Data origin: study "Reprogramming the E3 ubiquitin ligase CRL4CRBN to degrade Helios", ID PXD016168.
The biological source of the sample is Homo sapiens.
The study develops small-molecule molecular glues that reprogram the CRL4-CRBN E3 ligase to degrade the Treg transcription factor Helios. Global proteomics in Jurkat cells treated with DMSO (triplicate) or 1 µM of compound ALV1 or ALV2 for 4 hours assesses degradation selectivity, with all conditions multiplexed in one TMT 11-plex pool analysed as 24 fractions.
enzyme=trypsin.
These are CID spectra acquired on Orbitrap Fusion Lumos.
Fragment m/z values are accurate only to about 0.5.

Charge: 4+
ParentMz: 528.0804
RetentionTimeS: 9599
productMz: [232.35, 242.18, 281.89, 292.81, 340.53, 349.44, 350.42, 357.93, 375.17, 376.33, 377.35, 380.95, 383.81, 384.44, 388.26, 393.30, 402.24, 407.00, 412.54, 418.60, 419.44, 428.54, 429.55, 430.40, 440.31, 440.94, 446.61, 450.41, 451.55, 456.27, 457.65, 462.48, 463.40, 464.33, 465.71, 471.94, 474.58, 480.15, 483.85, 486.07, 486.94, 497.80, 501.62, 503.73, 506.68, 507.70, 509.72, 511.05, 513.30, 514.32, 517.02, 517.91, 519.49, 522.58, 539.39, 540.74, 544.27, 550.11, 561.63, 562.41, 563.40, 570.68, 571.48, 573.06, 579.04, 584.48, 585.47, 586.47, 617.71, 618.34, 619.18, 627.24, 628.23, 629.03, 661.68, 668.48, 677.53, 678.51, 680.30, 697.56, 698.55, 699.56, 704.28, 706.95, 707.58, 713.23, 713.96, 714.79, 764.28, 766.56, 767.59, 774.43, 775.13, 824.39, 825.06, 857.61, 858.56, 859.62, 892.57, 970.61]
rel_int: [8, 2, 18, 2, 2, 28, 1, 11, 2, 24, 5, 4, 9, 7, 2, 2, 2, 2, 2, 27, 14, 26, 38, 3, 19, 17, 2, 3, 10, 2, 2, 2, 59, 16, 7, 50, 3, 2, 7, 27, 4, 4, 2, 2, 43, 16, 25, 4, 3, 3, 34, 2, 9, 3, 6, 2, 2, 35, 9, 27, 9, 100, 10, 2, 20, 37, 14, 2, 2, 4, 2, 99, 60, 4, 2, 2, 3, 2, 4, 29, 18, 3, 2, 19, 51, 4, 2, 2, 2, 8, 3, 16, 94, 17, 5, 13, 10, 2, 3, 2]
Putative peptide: (tmt)-LLGALC(cam)LQRPPVVSK(tmt) 99%
Mods: a TMT 6/10/11-plex tag on the N-terminus, carbamidomethylation on C6 and a TMT 6/10/11-plex tag on K15; Error: +0.7 ppm; Matched intensity: 54%; Backbone bonds with an ion: 8 of 14; Species: Homo sapiens; Observed mass: 2108.292 Da
Fragment ions:
  570.68 y8^2+
  627.24 y9^2+
  463.40 y2
  471.94 y10^3+
  506.68 y7^2+
  584.48 b4
  550.11 b8^2+
  697.56 b5
  486.07 b7^2+
  562.41 y3
  418.60 y9^3+
  428.54 y6^2+ or a2
  509.72 y11^3+
  376.33 y1
  706.95 y10^2+
  281.89 y3^2+
  824.39 b13^2+
  774.43 b12^2+
  464.33 y2 13C
  585.47 b4 13C
  857.61 b6
  563.40 y3 13C
  232.35 y2^2+
  377.35 y1 13C
  970.61 b7